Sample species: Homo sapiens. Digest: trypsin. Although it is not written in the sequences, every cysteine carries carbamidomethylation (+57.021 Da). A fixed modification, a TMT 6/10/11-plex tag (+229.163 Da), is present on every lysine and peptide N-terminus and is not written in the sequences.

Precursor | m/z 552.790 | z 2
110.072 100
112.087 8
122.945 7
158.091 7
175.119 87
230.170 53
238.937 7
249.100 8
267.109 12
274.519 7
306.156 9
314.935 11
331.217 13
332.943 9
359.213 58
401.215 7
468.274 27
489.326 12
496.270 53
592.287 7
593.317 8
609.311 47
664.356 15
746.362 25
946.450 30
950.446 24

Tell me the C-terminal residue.
Arginine, written R.

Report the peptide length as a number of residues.
7 residues long.

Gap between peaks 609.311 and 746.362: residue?
The gap comes to 137.051. The residue that fits is histidine (H), residue mass 137.059.

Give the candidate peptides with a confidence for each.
{"EHPAHER": "99%"}

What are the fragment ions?
175.119 [y1] | 609.311 [y5] | 746.362 [y6] | 359.213 [b1] | 496.270 [b2] | 593.317 [b3] | 664.356 [b4] | 401.215 [b5 2+] | 158.091 [y1-NH3] | 592.287 [y5-NH3] | 331.217 [a1] | 468.274 [a2] | 249.100 [int(HE-H2O)] | 267.109 [int(HE)] | 306.156 [int(HPA)] | 110.072 [Imm-H] | 112.087 [Imm-R-NH3] | 230.170 [tag ion]

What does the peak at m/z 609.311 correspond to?
The m/z 609.311 peak is y5, meaning the last 5 residues (PAHER), charge 1+.

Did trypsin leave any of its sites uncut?
No missed cleavages.

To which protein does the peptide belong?
Coatomer subunit beta (COPB1, P53618), residues 310 to 316.